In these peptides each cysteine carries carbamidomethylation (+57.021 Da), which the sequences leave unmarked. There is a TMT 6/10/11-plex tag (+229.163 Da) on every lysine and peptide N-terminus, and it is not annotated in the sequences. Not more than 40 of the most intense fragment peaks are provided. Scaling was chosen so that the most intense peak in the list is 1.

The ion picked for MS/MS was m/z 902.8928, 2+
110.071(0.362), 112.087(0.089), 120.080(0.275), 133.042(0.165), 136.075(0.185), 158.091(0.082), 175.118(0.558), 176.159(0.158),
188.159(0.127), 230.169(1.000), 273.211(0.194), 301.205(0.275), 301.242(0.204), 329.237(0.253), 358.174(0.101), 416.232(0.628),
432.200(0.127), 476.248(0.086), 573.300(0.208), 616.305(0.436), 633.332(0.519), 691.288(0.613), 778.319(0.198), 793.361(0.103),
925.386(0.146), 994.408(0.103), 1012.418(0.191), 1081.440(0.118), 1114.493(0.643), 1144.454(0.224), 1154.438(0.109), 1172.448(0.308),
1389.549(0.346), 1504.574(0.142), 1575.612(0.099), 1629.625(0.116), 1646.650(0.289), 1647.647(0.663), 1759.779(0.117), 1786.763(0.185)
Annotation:
112.09,R-NH3 immonium
120.08,F immonium
133.04,C(cam) immonium
136.08,Y immonium
158.09,y1-NH3
175.12,y1
230.17,whole tag
273.21,a1
301.21,b1
358.17,int. PPY
416.23,b2
616.31,y5-NH3
633.33,y5
691.29,b4
778.32,b5
793.36,y6
925.39,b6
994.41,b7-H2O
1012.42,b7
1114.49,y9
1144.45,a8
1154.44,b8-H2O
1172.45,b8
1389.55,y11
1504.57,y12
Ranking:
* ADCDSFSCPPYTR [very strong, 99%]
Mods: only the fixed ones
Molecular formula: C73[13C]4H114N19[15N]O26S2
Error: -2.7 ppm
Intensity explained: 71%
Protein match: Uncharacterized protein (NEMVEDRAFT_v1g188642, A7SDW7)
Observed mass: 1803.771 Da

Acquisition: Biological source: Nematostella vectensis. Conditions of this sample: material: decellularized mesoglea (extracellular matrix). The peptides come from proteins digested with trypsin. For these measurements the instrument was Q Exactive.